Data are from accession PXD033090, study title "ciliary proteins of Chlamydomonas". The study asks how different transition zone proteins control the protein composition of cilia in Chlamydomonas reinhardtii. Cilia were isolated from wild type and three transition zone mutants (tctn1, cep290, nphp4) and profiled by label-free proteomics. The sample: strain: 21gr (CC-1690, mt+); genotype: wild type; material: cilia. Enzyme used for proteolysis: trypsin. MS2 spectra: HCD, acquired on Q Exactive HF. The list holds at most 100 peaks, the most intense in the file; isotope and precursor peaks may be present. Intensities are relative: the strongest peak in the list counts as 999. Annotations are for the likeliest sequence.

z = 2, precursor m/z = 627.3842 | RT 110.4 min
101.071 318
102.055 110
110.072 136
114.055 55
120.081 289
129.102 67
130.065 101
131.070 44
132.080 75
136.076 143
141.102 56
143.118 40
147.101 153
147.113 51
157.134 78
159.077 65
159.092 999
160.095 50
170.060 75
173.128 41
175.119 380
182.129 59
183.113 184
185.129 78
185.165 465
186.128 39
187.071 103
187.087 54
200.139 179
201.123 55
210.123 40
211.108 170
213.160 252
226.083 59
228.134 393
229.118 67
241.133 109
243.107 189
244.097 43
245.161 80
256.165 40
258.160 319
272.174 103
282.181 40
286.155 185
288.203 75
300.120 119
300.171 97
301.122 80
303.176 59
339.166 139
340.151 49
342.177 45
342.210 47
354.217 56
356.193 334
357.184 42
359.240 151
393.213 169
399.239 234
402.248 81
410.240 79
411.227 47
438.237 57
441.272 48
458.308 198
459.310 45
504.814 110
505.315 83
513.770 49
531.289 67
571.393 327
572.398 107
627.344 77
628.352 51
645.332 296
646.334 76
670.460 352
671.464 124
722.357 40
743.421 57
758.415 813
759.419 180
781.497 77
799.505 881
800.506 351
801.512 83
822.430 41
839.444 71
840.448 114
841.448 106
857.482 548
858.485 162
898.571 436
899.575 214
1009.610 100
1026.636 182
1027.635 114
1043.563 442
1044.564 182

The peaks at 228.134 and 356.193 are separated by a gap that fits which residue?
That is a gap of 128.059, so it matches glutamine (Q) (residue mass 128.059).

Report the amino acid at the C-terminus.
Arginine, i.e. R.

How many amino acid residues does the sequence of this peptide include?
It has 11 residues.

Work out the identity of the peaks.
101.071 [immonium Q], 102.055 [immonium E], 175.119 [y1], 200.139 [a2], 210.123 [b2-H2O], 211.108 [b2-NH3], 228.134 [b2], 288.203 [y2], 339.166 [b3-NH3], 342.177 [internal-NQV], 342.210 [y3-NH3], 356.193 [b3], 359.240 [y3], 438.237 [b4-NH3], 441.272 [y8-NH3 2+], 458.308 [y4], 459.310 [y4 M+1], 504.814 [y9-H2O 2+], 505.315 [y9-H2O 2+ M+1], 571.393 [y5], 572.398 [y5 M+1], 670.460 [y6], 671.464 [y6 M+1], 781.497 [y7-H2O], 799.505 [y7], 800.506 [y7 M+1], 801.512 [y7 M+2], 898.571 [y8], 899.575 [y8 M+1], 1009.610 [y9-NH3], 1026.636 [y9], 1027.635 [y9 M+1]

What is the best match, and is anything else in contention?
{"LNQVEVIVALR": "99%"}
Probably co-isolated: VLWVINEVQR [z=2] - 213.160 [b2], 303.176 [y2], 399.239 [b3], 402.248 [y3], 531.289 [y4], 645.332 [y5], 758.415 [y6], 857.482 [y7], 1043.563 [y8]